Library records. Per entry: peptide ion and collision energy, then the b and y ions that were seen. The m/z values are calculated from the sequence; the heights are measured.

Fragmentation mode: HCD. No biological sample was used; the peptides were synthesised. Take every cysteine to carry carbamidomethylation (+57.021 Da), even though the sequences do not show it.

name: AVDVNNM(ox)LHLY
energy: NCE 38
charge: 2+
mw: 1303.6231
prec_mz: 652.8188
x: [171.113, 182.081, 286.140, 295.165, 385.208, 432.224, 562.282, 613.294, 692.344, 760.329, 806.387, 920.429, 1019.498, 1134.525]
i: [729, 70, 999, 70, 20, 619, 130, 10, 70, 10, 80, 160, 40, 90]
ann: ["b_2", "y_1", "b_3", "y_2", "b_4", "y_3", "b_10(2+)", "b_6", "y_5", "b_7", "y_6", "y_7", "y_8", "y_9"]

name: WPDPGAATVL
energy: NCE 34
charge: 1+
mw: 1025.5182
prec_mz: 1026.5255
x: [231.170, 284.139, 399.166, 496.219, 553.241, 624.278, 628.366, 695.315, 796.362, 840.446, 895.431]
i: [40, 170, 390, 50, 110, 290, 999, 340, 220, 170, 150]
ann: ["y_2", "b_2", "b_3", "b_4", "b_5", "b_6", "y_7", "b_7", "b_8", "y_9", "b_9"]

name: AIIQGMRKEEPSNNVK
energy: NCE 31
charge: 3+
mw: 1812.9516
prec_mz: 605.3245
x: [147.113, 185.128, 246.181, 298.213, 329.680, 360.224, 426.271, 474.267, 514.289, 561.299, 578.811, 600.820, 658.352, 666.340, 694.851, 727.875, 758.880, 784.896, 815.422, 834.430, 871.965, 916.437, 1044.532, 1156.614]
i: [110, 470, 40, 90, 60, 30, 10, 20, 40, 30, 80, 20, 200, 50, 629, 30, 709, 60, 999, 20, 30, 10, 10, 20]
ann: ["y_1", "b_2", "y_2", "b_3", "y_6(2+)", "y_3", "b_4", "y_4", "b_9(2+)", "y_5", "b_10(2+)", "y_10(2+)", "y_6", "y_11(2+)", "y_12(2+)", "b_13(2+)", "y_13(2+)", "b_14(2+)", "y_14(2+)", "b_15(2+)", "y_15(2+)", "y_8", "y_9", "b_10"]

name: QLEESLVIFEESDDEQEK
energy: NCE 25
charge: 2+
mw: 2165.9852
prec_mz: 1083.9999
x: [242.150, 276.155, 371.193, 404.214, 500.235, 533.257, 587.267, 648.284, 700.351, 763.310, 799.420, 850.342, 912.504, 979.385, 1059.572, 1108.428, 1255.496, 1368.580, 1467.649, 1667.765, 1796.807, 1925.850]
i: [100, 40, 100, 40, 120, 100, 50, 140, 180, 40, 330, 240, 150, 180, 40, 380, 999, 939, 470, 110, 40, 40]
ann: ["b_2", "y_2", "b_3", "y_3", "b_4", "y_4", "b_5", "y_5", "b_6", "y_6", "b_7", "y_7", "b_8", "y_8", "b_9", "y_9", "y_10", "y_11", "y_12", "y_14", "y_15", "y_16"]

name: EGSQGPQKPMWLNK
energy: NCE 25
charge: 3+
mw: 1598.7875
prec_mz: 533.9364
x: [131.081, 147.113, 187.071, 261.156, 274.103, 374.240, 394.710, 458.757, 522.787, 560.319, 571.313, 599.824, 663.853, 691.360, 707.369, 735.880, 788.412, 916.507]
i: [30, 40, 30, 60, 80, 50, 130, 160, 20, 100, 390, 999, 40, 40, 80, 80, 290, 30]
ann: ["y_2(2+)", "y_1", "b_2", "y_2", "b_3", "y_3", "y_6(2+)", "y_7(2+)", "y_8(2+)", "y_4", "y_9(2+)", "y_10(2+)", "y_11(2+)", "y_5", "y_12(2+)", "y_13(2+)", "y_6", "y_7"]

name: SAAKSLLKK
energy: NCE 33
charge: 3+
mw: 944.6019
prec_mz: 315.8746
x: [147.113, 159.076, 275.208, 358.208, 358.755, 388.292, 394.274, 429.792, 445.241, 501.376, 588.408, 716.503]
i: [999, 351, 721, 111, 92, 314, 92, 74, 55, 111, 888, 185]
ann: ["y_1", "b_2", "y_2", "b_4", "y_6(2+)", "y_3", "y_7(2+)", "y_8(2+)", "b_5", "y_4", "y_5", "y_6"]

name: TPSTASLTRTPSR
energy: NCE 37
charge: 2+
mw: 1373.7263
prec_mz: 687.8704
x: [175.119, 199.108, 286.140, 359.204, 387.187, 415.746, 458.225, 460.251, 494.780, 545.304, 588.820, 616.353, 637.347, 658.341, 717.400, 915.489, 917.516, 988.553, 1089.601, 1176.633, 1200.622]
i: [999, 480, 240, 370, 130, 80, 80, 320, 110, 80, 170, 90, 829, 100, 130, 130, 150, 100, 120, 100, 190]
ann: ["y_1", "b_2", "b_3", "y_3", "b_4", "y_7(2+)", "b_5", "y_4", "y_9(2+)", "y_10(2+)", "y_11(2+)", "y_5", "y_12(2+)", "b_7", "y_6", "b_9", "y_8", "y_9", "y_10", "y_11", "b_12"]

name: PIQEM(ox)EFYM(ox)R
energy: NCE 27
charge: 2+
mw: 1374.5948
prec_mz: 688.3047
x: [175.119, 211.144, 322.154, 339.203, 454.686, 468.245, 485.218, 583.236, 615.281, 632.286, 639.778, 744.323, 761.329, 891.392, 908.364, 1037.407, 1054.455, 1165.465, 1201.490, 1278.549]
i: [150, 739, 130, 599, 40, 210, 310, 350, 70, 310, 210, 80, 260, 80, 330, 749, 40, 999, 10, 150]
ann: ["y_1", "b_2", "y_2", "b_3", "y_6(2+)", "b_4", "y_3", "y_8(2+)", "b_5", "y_4", "y_9(2+)", "b_6", "y_5", "b_7", "y_6", "y_7", "b_8", "y_8", "b_9", "y_9"]